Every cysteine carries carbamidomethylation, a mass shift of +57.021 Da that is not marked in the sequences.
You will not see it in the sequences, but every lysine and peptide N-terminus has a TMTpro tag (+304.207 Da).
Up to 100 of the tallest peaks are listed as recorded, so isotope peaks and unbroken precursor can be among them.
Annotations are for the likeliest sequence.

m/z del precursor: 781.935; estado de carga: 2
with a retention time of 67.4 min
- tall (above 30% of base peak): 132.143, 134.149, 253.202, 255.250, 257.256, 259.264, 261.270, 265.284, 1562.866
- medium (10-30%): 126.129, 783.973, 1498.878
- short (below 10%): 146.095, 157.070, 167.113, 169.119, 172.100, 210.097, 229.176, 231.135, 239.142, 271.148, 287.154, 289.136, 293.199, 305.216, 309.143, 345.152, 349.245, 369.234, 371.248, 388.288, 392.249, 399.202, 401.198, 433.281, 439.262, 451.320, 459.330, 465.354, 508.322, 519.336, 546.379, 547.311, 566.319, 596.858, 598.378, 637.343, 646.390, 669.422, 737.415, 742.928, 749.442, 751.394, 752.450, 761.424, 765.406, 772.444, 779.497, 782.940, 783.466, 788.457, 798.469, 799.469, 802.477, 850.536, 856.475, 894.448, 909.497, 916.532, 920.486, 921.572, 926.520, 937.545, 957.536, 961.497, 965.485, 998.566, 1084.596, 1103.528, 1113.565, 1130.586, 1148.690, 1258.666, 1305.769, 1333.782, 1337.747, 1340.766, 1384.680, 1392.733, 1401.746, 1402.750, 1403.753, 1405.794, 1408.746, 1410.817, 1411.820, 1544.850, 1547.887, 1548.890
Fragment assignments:
451.320  y1 +K
598.378  y2 +F
669.422  y3 +A
798.469  y4 +E
926.520  y5 +Q
1084.596  y7 +SA
392.249  b1 +S
566.319  b3 +SS
637.343  b4 +A
765.406  b5 +Q
894.448  b6 +E
965.485  b7 +A
909.497  y5-NH3
1562.866  precursor
305.216  whole tag
126.129  reporter ion
132.143  reporter ion
134.149  reporter ion
Call: SSSAQEAFK, probability 85%
Modified residues: only the fixed ones | Molecular formula: C56[13C]14H113N13[15N]4O22 | Calculated mass: 1561.8597 Da | Cleavages seen: 8 of 8 | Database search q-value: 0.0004 | Precursor neutral mass: 1561.855 Da | Residues whose order the peaks leave open: none

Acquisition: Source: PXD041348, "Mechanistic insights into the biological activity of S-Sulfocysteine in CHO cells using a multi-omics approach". Taxonomy: Cricetulus griseus. Recorded for this sample: run type: fraction series; strain: CHO-K1 GS; material: cells; extract: tryptic peptides, high pH reversed-phase fraction; fraction: fraction 3. The protease used was trypsin. The mass spectrometer was timsTOF Pro.